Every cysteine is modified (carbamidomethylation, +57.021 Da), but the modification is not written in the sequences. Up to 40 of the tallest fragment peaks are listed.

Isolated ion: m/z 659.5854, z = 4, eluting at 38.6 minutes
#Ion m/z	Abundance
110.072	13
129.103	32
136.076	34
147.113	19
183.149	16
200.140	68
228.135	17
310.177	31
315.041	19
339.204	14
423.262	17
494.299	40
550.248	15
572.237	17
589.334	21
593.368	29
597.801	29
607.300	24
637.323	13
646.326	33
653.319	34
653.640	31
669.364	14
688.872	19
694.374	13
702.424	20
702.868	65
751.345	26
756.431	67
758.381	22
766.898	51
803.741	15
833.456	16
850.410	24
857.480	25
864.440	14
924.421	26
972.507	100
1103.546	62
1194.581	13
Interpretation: NINHQGSLSKDPLQMN[+0.9840]TYVALYK
Confidence: 99%
Elemental formula: C116H183N31O37S
Monoisotopic mass: 2634.3112 Da
Precursor mass error: +0.5 ppm
Intensity explained: 74%
Source protein: SH3 and cysteine-rich domain-containing protein (STAC, Q99469)
Taxon: Homo sapiens
Order not fixed by the main ion series: N1-I2, N3-Q5, G6-S7, S9-D11
Peaks accounted for:
imm H 110.072
y1-H2O 129.103
imm Y 136.076
y1 147.113
a2 200.140
b2 228.135
y2 310.177
PLQ internal 339.204
y3 423.262
y4 494.299
y5 593.368
b11²⁺ 597.801
b5 607.300
b12-H2O²⁺ 637.323
b12²⁺ 646.326
b13²⁺ 702.868
b7 751.345
y6 756.431
b14-NH3²⁺ 758.381
b14²⁺ 766.898
y7 857.480
b8 864.440
y8 972.507
y9 1103.546
b11 1194.581

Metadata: The specimen is from Homo sapiens. Cleavage enzyme: trypsin. Fragment ions were generated by HCD.